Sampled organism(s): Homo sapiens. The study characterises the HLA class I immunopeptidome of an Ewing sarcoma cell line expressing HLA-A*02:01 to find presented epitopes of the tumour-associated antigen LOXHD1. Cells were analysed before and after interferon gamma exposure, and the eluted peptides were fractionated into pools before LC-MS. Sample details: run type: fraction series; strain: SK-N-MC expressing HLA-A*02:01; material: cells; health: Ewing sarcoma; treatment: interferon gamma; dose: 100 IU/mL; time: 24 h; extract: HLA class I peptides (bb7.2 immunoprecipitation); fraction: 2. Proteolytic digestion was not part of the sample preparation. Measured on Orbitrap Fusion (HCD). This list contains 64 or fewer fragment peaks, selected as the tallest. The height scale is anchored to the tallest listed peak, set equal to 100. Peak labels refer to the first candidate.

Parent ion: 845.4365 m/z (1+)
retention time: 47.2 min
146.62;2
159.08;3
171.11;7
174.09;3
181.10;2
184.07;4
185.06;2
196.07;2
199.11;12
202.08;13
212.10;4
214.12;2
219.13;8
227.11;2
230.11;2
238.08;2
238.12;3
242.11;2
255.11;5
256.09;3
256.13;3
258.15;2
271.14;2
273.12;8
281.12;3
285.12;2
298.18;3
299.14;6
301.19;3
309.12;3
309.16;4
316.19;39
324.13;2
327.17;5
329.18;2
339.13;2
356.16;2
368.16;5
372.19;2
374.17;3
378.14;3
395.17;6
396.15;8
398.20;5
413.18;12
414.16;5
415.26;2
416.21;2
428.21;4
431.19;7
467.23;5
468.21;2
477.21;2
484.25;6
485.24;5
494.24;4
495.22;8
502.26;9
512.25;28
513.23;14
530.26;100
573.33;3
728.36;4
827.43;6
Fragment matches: 219.13 [y2+], 316.19 [y3+], 415.26 [y4+], 573.33 [y6+], 202.08 [b2+], 273.12 [b3+], 374.17 [b4+], 431.19 [b5+], 530.26 [b6+], 728.36 [b8+], 298.18 [y3-H2O+], 356.16 [b4-H2O+], 413.18 [b5-H2O+], 414.16 [b5-NH3+], 512.25 [b6-H2O+], 513.23 [b6-NH3+], 174.09 [a2+], 502.26 [a6+], 827.43 [p-H2O+], 159.08 [int SA], 171.11 [int PT-CO], 181.10 [int PT-H2O], 199.11 [int PT], 212.10 [int ATG-H2O], 230.11 [int ATG], 258.15 [int TGV], 329.18 [int ATGV]
Peptide call: NSATGVPTV (99%)
PTMs: none | Chemical formula: C35H60N10O14 | Calculated monoisotopic mass: 844.4290 Da | Precursor error: +0.2 ppm | Matched intensity: 70% | Cleavages seen: 7 of 8 | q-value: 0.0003 | Precursor neutral mass: 844.429 Da